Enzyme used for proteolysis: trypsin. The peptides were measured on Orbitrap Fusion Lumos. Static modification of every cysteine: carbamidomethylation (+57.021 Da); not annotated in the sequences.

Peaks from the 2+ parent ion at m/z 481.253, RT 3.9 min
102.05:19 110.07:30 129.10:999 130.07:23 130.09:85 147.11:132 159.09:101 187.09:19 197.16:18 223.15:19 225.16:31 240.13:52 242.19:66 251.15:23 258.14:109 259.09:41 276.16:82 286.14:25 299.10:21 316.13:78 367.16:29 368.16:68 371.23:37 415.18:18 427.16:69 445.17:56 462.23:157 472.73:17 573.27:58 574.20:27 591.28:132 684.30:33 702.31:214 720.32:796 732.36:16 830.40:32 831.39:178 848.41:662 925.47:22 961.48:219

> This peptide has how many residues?
The peptide has 7 residues.

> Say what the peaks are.
102.05 immonium E | 129.10 y1-H2O | 130.09 y1-NH3 | 147.11 y1 | 159.09 immonium W | 225.16 b2-NH3 | 242.19 b2 | 258.14 y2-H2O | 259.09 int EE | 276.16 y2 | 316.13 int EW | 371.23 b3 | 462.23 y3 | 472.73 precursor-NH3^2 | 591.28 y4 | 702.31 y5-H2O | 720.32 y5 | 830.40 y6-H2O | 831.39 y6-NH3 | 848.41 y6

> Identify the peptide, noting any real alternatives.
LKEEWEK (confidence 0.90)

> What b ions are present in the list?
b2 and b3.